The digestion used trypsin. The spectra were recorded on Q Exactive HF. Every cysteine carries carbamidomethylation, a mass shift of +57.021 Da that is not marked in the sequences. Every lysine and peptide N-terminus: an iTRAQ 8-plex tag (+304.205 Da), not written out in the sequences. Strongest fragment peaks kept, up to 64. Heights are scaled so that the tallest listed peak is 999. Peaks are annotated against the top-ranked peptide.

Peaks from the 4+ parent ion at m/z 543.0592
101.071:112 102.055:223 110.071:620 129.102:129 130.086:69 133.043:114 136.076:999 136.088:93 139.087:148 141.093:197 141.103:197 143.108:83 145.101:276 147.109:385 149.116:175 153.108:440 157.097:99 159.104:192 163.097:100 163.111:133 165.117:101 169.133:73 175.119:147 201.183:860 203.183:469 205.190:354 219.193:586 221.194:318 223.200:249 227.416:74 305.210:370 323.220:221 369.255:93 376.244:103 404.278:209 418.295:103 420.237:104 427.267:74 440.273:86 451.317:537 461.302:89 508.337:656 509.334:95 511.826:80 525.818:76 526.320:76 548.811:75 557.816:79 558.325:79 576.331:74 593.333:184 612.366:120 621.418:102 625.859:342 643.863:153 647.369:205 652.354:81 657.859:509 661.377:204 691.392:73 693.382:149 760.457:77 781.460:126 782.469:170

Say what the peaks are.
136.076,immonium Y
508.337,y2
451.317,y1
657.859,b6++
305.210,intact tag
102.055,immonium E
593.333,b5++
693.382,b7++
621.418,y3
557.816,b4++
548.811,b4-H2O++

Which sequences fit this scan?
M[Oxidation]KETAEAYLGK [confident]